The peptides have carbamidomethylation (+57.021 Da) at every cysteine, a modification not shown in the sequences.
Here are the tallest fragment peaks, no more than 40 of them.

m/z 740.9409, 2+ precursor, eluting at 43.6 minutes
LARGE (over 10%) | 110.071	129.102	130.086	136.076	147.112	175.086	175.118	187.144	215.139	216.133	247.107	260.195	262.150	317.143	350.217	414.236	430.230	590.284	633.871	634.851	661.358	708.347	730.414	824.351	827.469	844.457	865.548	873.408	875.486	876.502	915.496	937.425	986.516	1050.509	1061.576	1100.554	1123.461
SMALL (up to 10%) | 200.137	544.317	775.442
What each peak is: 129.102 = y1-H2O; 130.086 = y1-NH3; 147.112 = y1; 187.144 = a2; 215.139 = b2; 260.195 = y2; 633.871 = y12 2+; 865.548 = y8
Ranked matches:
- TIEGSKPPAVLQIK (0.90)
PTMs: none; Calculated monoisotopic mass: 1479.8661 Da; Precursor error: +0.8 ppm; Share of listed intensity explained: 34%; Taxon: Nasonia vitripennis; Neutral mass: 1479.867 Da; Order not shown by the fragments: T1-I2, E3-K6, P7-Q12

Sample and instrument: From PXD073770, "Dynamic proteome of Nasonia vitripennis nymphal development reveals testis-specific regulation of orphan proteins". The material is from Nasonia vitripennis. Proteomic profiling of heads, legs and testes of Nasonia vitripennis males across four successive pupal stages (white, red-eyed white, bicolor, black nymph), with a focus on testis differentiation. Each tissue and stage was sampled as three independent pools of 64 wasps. Enzyme: trypsin. Instrument used: Q Exactive HF.